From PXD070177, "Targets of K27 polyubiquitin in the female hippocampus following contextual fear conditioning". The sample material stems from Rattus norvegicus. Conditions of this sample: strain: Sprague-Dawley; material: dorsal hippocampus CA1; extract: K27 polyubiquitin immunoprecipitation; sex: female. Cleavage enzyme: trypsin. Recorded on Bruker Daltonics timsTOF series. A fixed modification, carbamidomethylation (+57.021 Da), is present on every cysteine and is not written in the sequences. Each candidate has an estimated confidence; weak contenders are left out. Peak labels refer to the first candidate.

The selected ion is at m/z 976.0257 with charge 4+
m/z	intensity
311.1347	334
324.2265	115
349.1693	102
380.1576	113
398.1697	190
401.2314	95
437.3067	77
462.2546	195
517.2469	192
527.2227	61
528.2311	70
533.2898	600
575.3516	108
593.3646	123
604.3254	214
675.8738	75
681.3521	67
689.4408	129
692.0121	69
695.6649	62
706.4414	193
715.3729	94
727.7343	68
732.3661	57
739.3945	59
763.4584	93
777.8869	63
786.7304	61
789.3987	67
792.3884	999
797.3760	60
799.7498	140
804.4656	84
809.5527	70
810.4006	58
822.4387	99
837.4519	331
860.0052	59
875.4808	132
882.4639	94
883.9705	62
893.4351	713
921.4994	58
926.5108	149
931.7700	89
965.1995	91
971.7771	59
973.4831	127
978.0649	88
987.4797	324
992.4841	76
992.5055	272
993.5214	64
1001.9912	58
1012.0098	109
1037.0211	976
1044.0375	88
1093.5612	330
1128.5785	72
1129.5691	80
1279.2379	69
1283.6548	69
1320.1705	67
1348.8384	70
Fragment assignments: y3 +DSK 349.1693 | y4 +L 462.2546 | y5 +A 533.2898 | y6 +A 604.3254 | y8 +GM 792.3884 | y9 +T 893.4351 | y10 +V 992.5055 | b2 +YF 311.1347 | b3 +S 398.1697 | b16^2+ 987.4797 | b17^2+ +V 1037.0211 | b18^2+ +L 1093.5612 | b3-H2O 380.1576 | b4-H2O 527.2227 | internal-LPL 324.2265 | internal-LMR 401.2314 | internal-LPLI 437.3067
Possible peptides:
- YFSFPGELLMRMLQM(ox)LVLPLIISSLVTGMAALDSK	unlikely, 30%
- YFSFPGELLM(ox)RMLQMLVLPLIISSLVTGMAALDSK	unlikely, 30%
- YFSFPGELLMRM(ox)LQMLVLPLIISSLVTGMAALDSK	unlikely, 25%
Organism: Rattus norvegicus | Neutral mass: 3900.074 Da